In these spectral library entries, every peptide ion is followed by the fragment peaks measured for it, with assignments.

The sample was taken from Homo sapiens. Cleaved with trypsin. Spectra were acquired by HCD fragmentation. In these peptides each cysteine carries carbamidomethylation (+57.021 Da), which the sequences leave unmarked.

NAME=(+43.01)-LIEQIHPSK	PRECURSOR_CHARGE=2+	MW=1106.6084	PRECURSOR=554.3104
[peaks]
110.072: 62 [immonium H];
120.081: 9;
129.102: 100 [a1];
130.086: 14 [y1-17];
136.076: 14;
147.113: 23 [y1];
157.097: 50 [b1];
175.119: 9;
185.092: 8 [int. PS];
199.181: 37;
215.139: 7 [int. IE-28];
223.156: 8 [int. IH-28];
225.160: 15;
227.176: 10;
234.145: 19 [y2];
235.119: 25 [int. HP];
240.098: 8 [int. EQ-18];
243.134: 12 [int. IE];
251.150: 7 [int. IH];
258.109: 15 [int. EQ];
270.182: 16 [b2];
331.198: 75 [y3];
371.193: 25 [int. IEQ];
379.210: 14 [int. QIH];
399.224: 10 [b3];
450.246: 21 [y4-18];
462.247: 11;
468.257: 19 [y4];
480.257: 10;
490.242: 8;
508.252: 24 [int. EQIH];
581.342: 7 [y5];
593.341: 8;
613.314: 9;
621.337: 8;
692.374: 7 [y6-17];
709.406: 13 [y6];
820.432: 9 [y7-18];
838.444: 32 [y7];
951.527: 11 [y8]
END
Conf.: 0.99